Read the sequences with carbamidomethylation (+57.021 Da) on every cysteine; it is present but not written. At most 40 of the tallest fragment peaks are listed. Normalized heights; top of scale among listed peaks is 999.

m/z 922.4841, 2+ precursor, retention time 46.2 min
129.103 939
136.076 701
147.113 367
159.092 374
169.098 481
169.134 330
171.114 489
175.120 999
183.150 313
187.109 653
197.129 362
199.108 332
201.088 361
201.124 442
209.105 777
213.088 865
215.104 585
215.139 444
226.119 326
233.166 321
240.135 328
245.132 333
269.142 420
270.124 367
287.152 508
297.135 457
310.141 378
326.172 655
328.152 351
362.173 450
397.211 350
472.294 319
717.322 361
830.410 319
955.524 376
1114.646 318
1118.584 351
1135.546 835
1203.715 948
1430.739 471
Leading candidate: QWVSGPAYYVEYLIR (confidence 90%)
Modified residues: none
Theoretical neutral mass: 1842.9305 Da
Precursor mass error: +12.6 ppm
Bond coverage: 4 of 14
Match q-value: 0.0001
From protein: Fetuin B (FETUB, H0VIN5)
Protein positions: 195-209
Taxon: Cavia porcellus
Precursor neutral mass: 1842.954 Da
Assigned peaks: 175.120 = y1 | 136.076 = immonium Y | 287.152 = a2 | 1430.739 = y12 | 297.135 = b2-H2O | 955.524 = y7 | 159.092 = immonium W | 1118.584 = y8 | 226.119 = int. GPA

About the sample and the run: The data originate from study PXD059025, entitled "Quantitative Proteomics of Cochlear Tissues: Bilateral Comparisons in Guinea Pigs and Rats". Organisms in this study: Rattus norvegicus and Cavia porcellus. Conditions of this sample: run type: fraction series; material: cochlea (whole tissue); health: healthy; extract: SDS-PAGE in-gel trypsin digest; fraction: gel slice 4. The protein sample was treated with trypsin for digestion. MS/MS on Q Exactive, fragmentation by HCD.